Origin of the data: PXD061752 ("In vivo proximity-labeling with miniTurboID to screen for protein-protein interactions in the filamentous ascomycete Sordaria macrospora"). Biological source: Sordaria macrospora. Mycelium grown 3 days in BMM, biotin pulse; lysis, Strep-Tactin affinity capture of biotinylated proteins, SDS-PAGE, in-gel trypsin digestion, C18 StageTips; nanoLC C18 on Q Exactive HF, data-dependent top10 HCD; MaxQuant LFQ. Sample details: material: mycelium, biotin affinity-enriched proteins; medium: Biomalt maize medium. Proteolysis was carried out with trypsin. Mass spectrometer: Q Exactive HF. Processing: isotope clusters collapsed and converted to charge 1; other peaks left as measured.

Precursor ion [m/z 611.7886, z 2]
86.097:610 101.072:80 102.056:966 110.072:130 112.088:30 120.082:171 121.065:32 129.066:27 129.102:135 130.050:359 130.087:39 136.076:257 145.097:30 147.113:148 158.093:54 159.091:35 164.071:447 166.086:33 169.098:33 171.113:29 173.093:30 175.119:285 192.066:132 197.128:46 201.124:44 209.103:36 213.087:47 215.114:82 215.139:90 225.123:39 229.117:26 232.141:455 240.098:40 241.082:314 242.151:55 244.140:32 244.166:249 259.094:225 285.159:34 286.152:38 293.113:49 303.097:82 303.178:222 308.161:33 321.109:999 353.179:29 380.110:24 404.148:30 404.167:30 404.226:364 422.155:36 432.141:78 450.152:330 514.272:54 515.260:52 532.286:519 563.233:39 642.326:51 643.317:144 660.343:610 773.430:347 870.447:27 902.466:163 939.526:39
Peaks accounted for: y1 +R 175.119, y2 +G 232.141, y3 +A 303.178, y4 +T 404.226, y5 +Q 532.286, y6 +Q 660.343, y7 +L 773.430, y8 +E 902.466, b1 +[Formyl]-Y 192.066, b2 +E 321.109, b3 +E 450.152, b4 +L 563.233, y1-NH3 158.093, y2-NH3 215.114, y3-NH3 286.152, y5-H2O 514.272, y5-NH3 515.260, y6-NH3 643.317, b2-H2O 303.097, b3-H2O 432.141, a1 164.071, a2 293.113, a3 422.155, int AG 129.066, int TA-CO 145.097, int TA 173.093, int EE-H2O 241.082, int LQ 242.151, int EE 259.094, Imm-L/I 86.097, Imm-Q 101.072, Imm-E 102.056, Imm-R-NH3 112.088, Imm-Y 136.076
Candidate peptides:
#1 [Formyl]-YEELQQTAGR 0.90
PTMs: formylation on the N-terminus; Theoretical neutral mass: 1221.5626 Da; Error: +0.1 ppm; Intensity explained: 80%; Backbone bonds with an ion: 9 of 9; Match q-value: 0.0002; Organism: Homo sapiens; Order not shown by the fragments: none